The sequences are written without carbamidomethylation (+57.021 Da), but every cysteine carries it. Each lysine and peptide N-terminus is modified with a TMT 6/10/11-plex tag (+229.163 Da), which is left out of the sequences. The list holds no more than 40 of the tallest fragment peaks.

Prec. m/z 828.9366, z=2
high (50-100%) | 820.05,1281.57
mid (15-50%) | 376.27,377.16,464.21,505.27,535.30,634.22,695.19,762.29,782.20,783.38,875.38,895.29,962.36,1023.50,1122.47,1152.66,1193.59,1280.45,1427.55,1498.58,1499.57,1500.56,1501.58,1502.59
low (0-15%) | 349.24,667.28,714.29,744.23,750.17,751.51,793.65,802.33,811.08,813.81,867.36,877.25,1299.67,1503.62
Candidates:
  FSACSLQEEK: 99%
Modifications: only the fixed ones
Chemical formula: C66[13C]8H119N15[15N]2O23S
Explained intensity: 69%
Cleavages seen: 9 of 9
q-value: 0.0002
Protein's organism: Mus musculus
Order not shown by the fragments: none
Ion assignments: {"a(1)": 349.24, "y(1)": 376.27, "b(2)": 464.21, "y(2)": 505.27, "b(3)": 535.30, "y(3)": 634.22, "a(4)": 667.28, "b(4)": 695.19, "y(4)-H2O": 744.23, "y(4)": 762.29, "b(5)": 782.20, "prec-H2O++": 820.05, "a(6)": 867.36, "y(5)": 875.38, "b(6)-H2O": 877.25, "b(6)": 895.29, "y(6)": 962.36, "b(7)": 1023.50, "y(7)": 1122.47, "b(8)": 1152.66, "y(8)": 1193.59, "y(9)": 1280.45, "b(9)": 1281.57}

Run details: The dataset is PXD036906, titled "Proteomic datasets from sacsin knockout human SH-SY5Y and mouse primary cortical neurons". Sample from Mus musculus. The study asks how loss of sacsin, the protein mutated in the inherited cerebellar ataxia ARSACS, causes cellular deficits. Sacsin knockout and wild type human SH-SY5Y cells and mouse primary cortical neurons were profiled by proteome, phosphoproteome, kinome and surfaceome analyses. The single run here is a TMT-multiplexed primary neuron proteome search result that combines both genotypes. Proteolysis: trypsin. Fragmentation was done with CID. Fragment tolerance: 0.5 m/z.